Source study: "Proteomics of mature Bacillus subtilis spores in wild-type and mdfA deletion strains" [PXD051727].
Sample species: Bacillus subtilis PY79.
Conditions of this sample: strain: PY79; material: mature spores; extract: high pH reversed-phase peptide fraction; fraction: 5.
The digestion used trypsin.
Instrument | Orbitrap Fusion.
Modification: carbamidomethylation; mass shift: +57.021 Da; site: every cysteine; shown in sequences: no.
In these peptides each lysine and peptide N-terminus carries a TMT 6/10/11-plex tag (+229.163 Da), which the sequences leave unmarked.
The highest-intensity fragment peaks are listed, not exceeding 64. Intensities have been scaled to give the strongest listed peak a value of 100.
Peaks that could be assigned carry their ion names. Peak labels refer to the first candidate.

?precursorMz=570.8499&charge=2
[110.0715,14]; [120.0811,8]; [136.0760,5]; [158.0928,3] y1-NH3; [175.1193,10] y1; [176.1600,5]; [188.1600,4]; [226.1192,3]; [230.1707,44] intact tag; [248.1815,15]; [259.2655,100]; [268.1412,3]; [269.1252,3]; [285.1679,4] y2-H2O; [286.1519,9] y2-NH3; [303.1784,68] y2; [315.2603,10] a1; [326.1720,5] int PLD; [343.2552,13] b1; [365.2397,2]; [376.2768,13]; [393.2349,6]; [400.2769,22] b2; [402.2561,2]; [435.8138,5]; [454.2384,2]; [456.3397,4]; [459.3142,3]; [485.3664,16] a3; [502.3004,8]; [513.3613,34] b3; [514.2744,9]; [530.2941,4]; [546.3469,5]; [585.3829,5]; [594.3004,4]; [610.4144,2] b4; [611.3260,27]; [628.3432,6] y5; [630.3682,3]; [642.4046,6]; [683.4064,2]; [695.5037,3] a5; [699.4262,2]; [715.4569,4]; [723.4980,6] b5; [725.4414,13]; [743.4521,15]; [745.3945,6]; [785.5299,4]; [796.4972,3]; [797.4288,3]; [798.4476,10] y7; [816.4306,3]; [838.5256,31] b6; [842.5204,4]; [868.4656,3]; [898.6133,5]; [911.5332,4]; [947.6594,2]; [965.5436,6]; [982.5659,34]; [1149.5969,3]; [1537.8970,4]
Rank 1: LGLPLDQR - 99%
Modified residues: only the fixed ones | Precursor error: -1.1 ppm | Matched intensity: 43% | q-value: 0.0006 | From protein: Putative teichuronic acid biosynthesis glycosyltransferase TuaC (tuaC, O32272) | Position in protein: 213-220
Likely co-fragmented peptide: ILEGTVASVPPQGGR, charge 3, m/z 570.66; its peaks: b2 456.3397, y5 514.2744, b3 585.3829, y6 611.3260, b4 642.4046, b5 743.4521, y8 797.4288, b6 842.5204, y9 868.4656